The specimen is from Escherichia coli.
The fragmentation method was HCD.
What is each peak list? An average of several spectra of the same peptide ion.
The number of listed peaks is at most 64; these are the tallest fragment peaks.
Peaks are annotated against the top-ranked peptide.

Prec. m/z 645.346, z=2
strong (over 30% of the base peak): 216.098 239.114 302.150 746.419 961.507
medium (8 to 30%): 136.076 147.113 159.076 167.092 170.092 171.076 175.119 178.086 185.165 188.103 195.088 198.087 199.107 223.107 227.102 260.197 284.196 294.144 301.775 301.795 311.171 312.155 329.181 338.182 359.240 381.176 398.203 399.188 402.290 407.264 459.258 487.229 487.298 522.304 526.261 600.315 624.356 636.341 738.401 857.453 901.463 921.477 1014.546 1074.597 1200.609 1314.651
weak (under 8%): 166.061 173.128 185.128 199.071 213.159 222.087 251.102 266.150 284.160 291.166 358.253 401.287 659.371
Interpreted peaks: 147.11 = y1+; 188.10 = a2+; 198.09 = b2-H2O+; 199.07 = b2-NH3+; 216.10 = b2+; 260.20 = y2+; 311.17 = b3-H2O+; 312.16 = b3-NH3+; 329.18 = b3+; 398.20 = b4-H2O+; 399.19 = b4-NH3+; 407.26 = y3+; 487.23 = internal-PNQF; 526.26 = b5-H2O+; 600.32 = internal-PNQFI; 636.34 = precursor-H2O++; 746.42 = y6+; 857.45 = y7-NH3+; 961.51 = y8+; 1074.60 = y9+
Shortlist:
1) QSISQPNQFIK (prob. 0.99)
Elemental formula: C57H92N16O18
Theoretical neutral mass: 1288.6776 Da
Share of listed intensity explained: 37%